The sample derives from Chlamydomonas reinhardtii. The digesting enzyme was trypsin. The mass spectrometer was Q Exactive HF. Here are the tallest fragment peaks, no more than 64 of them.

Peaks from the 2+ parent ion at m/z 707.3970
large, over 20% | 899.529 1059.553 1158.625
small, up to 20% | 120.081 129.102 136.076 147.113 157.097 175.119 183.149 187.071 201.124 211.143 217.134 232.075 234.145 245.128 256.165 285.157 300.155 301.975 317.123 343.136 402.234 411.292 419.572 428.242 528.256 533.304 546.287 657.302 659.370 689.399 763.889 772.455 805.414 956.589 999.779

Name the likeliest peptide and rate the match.
GVVVC[+57.0215]PLGVLTGSR
Conf.: 0.99
Lower-ranked matches: none found

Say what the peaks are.
129.102: a2
157.097: b2
175.119: y1
183.149: int(PL-28)
211.143: int(PL)
245.128: y2-17
256.165: b3
533.304: y5
689.399: y7
899.529: y9
1059.553: y10
1158.625: y11

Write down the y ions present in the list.
y1, y5, y7, y9, y10 and y11.

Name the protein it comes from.
Phospholipase A-2-activating protein (CHLRE_09g389912v5, A0A2K3DE20), residues 20 to 33.